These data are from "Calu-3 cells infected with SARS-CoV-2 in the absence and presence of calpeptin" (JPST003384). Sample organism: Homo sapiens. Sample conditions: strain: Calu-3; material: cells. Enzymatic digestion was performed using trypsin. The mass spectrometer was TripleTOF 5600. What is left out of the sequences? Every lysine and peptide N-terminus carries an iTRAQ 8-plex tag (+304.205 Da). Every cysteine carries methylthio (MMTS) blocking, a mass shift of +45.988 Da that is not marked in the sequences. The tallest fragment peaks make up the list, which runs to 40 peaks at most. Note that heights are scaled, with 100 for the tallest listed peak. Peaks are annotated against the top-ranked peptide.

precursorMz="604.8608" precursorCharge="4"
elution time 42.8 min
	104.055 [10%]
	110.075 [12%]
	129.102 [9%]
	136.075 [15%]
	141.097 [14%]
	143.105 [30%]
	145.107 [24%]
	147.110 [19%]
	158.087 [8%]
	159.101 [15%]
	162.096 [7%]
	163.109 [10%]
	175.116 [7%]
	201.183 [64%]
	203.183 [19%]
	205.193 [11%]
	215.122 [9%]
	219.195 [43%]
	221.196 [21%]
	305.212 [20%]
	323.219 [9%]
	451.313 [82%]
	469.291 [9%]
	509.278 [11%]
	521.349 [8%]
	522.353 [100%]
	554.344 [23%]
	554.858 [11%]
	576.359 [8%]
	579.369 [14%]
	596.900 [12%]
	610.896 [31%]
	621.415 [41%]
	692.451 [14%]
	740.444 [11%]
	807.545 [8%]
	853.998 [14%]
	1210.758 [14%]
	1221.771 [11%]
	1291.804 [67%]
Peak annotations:
104.055	immonium M
451.313	y1
469.291	b3^2
522.353	y2
554.344	b5^2
610.896	b6^2
621.415	y3
692.451	y4
740.444	b9^2
853.998	b12-18^2
1291.804	b7
Sequences that fit:
1. KAEIGIAMGSGTAVAK - very high
Formula: C85[13C]21H186N27[15N]3O30S; Error: -6.1 ppm; Intensity explained: 47%; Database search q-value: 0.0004; Observed mass: 2415.414 Da